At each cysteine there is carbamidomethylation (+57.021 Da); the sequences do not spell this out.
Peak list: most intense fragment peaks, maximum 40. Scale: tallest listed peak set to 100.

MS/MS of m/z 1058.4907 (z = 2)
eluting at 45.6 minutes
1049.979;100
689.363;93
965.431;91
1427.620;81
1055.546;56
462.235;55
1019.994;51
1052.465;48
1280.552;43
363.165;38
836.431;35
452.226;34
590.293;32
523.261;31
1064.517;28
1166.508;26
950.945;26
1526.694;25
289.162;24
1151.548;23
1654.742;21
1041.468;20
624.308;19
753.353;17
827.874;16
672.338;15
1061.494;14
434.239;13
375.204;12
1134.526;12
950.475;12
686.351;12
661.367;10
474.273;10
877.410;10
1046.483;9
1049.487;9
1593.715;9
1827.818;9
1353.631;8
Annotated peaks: [(289.16, "y2"), (363.17, "b3"), (375.20, "internal QFV"), (434.24, "a4"), (452.23, "y3"), (462.24, "b4"), (474.27, "internal FVQV"), (523.26, "y4"), (590.29, "b5"), (624.31, "y5"), (661.37, "a6"), (672.34, "b6-17"), (689.36, "b6"), (753.35, "y6"), (827.87, "y14^2"), (836.43, "b7"), (877.41, "y15^2"), (950.48, "b8"), (950.95, "y16^2"), (965.43, "y8"), (1049.49, "prec-18^2"), (1049.98, "prec-17^2"), (1052.47, "y9"), (1064.52, "b9"), (1134.53, "b10-17"), (1151.55, "b10"), (1166.51, "y10"), (1280.55, "y11"), (1427.62, "y12"), (1526.69, "y13"), (1593.72, "b14"), (1654.74, "y14"), (1827.82, "b16")]
What it could be:
1. SQFVQVFNNSPDETAYNR (99%)
PTMs: none; Molecular formula: C92H134N26O32; Calculated monoisotopic mass: 2114.9657 Da; Precursor mass error: +0.5 ppm; Explained intensity: 86%; Residues the ladder does not order: S1-Q2, P11-D12, N17-R18

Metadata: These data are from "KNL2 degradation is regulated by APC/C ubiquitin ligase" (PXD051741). Organism: Arabidopsis thaliana. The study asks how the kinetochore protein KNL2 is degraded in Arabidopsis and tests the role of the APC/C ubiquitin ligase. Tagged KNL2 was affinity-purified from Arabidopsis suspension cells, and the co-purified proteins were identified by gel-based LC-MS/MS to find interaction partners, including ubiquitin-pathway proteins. Experimental condition: extract: IgG bead affinity purification, in-gel tryptic digest. Protease for the digest: trypsin. The measurements were made on maXis.